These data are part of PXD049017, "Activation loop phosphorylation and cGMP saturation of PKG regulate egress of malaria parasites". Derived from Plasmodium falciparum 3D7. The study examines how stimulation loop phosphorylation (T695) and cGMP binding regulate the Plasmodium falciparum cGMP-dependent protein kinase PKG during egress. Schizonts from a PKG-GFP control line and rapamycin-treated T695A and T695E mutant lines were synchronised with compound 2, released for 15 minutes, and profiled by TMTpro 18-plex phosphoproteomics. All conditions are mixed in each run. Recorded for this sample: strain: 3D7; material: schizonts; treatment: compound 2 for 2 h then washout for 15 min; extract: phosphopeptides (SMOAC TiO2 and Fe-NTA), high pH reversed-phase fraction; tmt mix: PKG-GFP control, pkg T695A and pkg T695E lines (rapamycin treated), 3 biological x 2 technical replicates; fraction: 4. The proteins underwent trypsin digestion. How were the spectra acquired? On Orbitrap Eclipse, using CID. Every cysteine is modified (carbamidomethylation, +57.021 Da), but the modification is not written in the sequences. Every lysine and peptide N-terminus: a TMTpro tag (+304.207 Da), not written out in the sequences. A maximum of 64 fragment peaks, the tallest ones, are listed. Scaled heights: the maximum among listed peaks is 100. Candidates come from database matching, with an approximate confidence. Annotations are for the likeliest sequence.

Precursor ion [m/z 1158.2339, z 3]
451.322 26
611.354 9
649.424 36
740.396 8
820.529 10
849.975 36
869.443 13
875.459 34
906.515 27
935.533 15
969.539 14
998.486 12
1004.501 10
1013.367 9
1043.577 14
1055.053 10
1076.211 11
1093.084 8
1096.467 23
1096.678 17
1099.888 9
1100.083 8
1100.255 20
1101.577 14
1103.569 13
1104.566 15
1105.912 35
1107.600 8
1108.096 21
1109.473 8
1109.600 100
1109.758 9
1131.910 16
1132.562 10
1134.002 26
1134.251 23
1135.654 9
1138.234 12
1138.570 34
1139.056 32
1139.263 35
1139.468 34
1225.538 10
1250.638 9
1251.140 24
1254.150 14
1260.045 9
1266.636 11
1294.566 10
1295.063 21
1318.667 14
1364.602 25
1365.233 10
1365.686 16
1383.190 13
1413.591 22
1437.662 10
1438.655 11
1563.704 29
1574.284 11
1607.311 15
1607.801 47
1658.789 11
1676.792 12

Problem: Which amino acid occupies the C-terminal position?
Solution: Lysine, written K.

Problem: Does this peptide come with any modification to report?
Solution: Yes. To report: phosphorylation on S12.

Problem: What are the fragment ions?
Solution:
ion	m/z
y1	451.32
y2	611.35
y3	740.40
y4	869.44
y5	998.49
y8	1437.66
b5	875.46
b6	1004.50
b7	1103.57
b8	1266.64
b9^2+	849.98
b10^2+	906.52
y10-98	1563.70
y11-98	1676.79
y12-98^2+	1055.05
y15-98^2+	1250.64
b12-98^2+	969.54
b14-98^2+	1107.60
b7 M+1	1104.57
b14-98^2+ M+1	1108.10
y15-98^2+ M+1	1251.14
y8 M+1	1438.66

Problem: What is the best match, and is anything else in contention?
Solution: NNINDEVYKLGS(+79.97)FEYEEECK, probability 0.99

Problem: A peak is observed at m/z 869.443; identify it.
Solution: The ion at m/z 869.443 is y4, corresponding to the last 4 residues (EECK), charge 1+.

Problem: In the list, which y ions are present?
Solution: y1, y2, y3, y4, y5 and y8.

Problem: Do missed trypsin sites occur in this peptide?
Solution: Missed cleavage count: 1; located after K9.